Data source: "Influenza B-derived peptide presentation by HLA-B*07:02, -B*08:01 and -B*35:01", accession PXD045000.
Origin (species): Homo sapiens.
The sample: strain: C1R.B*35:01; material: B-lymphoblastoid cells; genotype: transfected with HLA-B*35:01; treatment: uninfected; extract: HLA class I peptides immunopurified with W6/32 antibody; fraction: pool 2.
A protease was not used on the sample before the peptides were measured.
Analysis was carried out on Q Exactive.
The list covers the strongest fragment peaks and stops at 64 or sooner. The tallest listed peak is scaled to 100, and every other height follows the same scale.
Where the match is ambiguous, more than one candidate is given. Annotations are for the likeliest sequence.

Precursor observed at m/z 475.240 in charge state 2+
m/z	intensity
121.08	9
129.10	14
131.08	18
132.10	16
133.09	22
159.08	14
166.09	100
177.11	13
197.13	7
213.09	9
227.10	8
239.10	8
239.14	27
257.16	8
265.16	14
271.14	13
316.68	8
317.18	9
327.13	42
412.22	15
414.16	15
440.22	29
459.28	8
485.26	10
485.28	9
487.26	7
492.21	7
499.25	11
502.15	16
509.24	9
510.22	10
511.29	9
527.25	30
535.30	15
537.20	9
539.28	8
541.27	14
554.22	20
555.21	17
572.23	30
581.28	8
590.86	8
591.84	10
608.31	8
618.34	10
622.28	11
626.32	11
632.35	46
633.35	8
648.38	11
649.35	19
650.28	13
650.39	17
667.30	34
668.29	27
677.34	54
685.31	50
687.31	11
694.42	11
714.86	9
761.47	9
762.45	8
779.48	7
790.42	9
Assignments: 166.09 = y1 +F, 265.16 = y2 +V, 159.08 = b2 +SA, 572.23 = b6, 685.31 = b7 +L, 554.22 = b6-H2O, 555.21 = b6-NH3, 667.30 = b7-H2O, 668.29 = b7-NH3, 131.08 = a2, 327.13 = int. PDN, 414.16 = int. SPDN, 440.22 = int. PDNL, 539.28 = int. PDNLV
Matches:
1. SASPDNLVF (very strong, 99%)
Mods: none
Formula: C42H64N10O15
Calculated monoisotopic mass: 948.4553 Da
Cleavages seen: 4 of 8
Observed mass: 948.465 Da